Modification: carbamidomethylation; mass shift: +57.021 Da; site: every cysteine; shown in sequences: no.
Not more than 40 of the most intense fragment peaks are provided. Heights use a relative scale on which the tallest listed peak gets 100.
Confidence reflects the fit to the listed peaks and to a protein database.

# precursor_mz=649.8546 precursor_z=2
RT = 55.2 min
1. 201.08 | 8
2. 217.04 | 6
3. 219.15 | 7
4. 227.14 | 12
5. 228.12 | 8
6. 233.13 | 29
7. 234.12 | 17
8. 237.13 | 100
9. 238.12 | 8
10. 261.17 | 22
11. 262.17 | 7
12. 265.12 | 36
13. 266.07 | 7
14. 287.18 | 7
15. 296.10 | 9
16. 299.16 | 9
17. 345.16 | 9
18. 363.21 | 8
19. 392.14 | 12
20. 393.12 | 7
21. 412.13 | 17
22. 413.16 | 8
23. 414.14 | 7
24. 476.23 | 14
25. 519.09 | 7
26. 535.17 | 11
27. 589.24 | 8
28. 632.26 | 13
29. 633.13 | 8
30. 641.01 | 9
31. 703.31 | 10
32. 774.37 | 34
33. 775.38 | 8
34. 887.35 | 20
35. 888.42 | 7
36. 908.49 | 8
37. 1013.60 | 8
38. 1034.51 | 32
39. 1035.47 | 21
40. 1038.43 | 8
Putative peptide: TYFLANLLESK (prob. 0.99)
Modified residues: none; Molecular formula: C61H95N13O18; Monoisotopic mass: 1297.6918 Da; Bonds covered: 8 of 10; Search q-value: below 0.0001; Source protein: Uncharacterized protein YflJ (yflJ, O34345); Location: 31-41; Taxon: Bacillus subtilis; Stretches of unproven order: T1-Y2, S10-K11
Ion assignments:
| m/z | ion |
|---|---|
| 217.04 | y2-NH3 |
| 234.12 | y2 |
| 237.13 | a2 |
| 265.12 | b2 |
| 345.16 | y3-H2O |
| 363.21 | y3 |
| 412.13 | b3 |
| 476.23 | y4 |
| 589.24 | y5 |
| 641.01 | precursor-H2O++ |
| 703.31 | y6 |
| 774.37 | y7 |
| 775.38 | y7 iso1 |
| 887.35 | y8 |
| 888.42 | y8 iso1 |
| 908.49 | a8 |
| 1034.51 | y9 |
| 1035.47 | y9 iso1 |

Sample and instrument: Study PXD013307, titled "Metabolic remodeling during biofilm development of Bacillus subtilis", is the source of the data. Taxon: Bacillus subtilis subsp. subtilis NCIB 3610 = ATCC 6051 = DSM 10. Sample details: strain: NCIB 3610; material: pellicle biofilm cells; time: 32 h. Protease used: trypsin. Fragmented by HCD. Fragment tolerance: 0.5 m/z.